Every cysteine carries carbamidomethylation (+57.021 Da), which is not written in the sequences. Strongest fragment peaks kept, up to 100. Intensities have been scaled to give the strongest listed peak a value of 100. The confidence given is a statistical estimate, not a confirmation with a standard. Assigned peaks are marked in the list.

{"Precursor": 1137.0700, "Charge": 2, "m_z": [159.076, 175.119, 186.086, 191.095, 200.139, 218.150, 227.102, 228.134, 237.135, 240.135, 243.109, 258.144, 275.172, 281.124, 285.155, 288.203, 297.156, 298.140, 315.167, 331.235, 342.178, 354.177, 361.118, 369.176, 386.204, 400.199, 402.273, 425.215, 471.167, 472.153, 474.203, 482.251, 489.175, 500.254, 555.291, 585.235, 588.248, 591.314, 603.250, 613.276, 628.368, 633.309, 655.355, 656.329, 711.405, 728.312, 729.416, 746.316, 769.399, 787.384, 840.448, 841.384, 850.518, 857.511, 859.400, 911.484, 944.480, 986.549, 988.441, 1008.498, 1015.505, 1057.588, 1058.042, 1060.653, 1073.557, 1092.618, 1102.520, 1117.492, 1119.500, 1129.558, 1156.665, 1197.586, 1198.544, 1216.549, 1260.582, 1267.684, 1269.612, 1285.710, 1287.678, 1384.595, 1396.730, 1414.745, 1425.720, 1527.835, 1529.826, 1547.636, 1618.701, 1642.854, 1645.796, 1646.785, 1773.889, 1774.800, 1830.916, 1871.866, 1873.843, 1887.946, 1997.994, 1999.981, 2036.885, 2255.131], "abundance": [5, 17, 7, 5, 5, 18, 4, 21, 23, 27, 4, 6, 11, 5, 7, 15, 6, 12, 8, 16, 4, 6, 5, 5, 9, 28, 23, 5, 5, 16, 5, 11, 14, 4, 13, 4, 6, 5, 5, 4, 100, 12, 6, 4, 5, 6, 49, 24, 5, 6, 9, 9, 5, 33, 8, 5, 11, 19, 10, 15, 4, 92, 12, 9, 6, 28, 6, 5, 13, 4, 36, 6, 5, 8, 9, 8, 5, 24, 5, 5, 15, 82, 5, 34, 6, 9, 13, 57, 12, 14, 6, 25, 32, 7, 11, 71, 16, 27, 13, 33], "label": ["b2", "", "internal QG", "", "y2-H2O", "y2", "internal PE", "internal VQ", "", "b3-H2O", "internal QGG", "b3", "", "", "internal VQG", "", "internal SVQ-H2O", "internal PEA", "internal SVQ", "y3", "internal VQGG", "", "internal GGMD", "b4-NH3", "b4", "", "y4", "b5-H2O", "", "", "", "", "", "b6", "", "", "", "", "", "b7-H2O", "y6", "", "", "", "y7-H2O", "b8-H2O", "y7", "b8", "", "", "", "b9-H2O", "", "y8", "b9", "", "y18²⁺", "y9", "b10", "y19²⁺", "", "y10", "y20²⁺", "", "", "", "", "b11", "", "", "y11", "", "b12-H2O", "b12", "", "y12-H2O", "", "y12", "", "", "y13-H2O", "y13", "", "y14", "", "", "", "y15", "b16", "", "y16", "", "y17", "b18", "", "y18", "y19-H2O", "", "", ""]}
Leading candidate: ASVQGGMDIEEVAEKTPEALAK
Assignment confidence: 0.99
Modifications: none; Calculated monoisotopic mass: 2272.1257 Da; Bonds covered: 18 of 21; Protein: Succinate--CoA ligase [ADP-forming] subunit beta (sucC, A0ABY3Z1Y8); Protein positions: 118-139; Taxon: Streptomyces rimosus; Order not shown by the fragments: A1-S2, P17-E18, A21-K22

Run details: Organism of origin: Streptomyces rimosus subsp. rimosus. The sample: material: cells. The digesting enzyme was trypsin. Analysis was carried out on Q Exactive HF. Where isotope peaks gave a fragment's charge, it was converted to its singly charged m/z.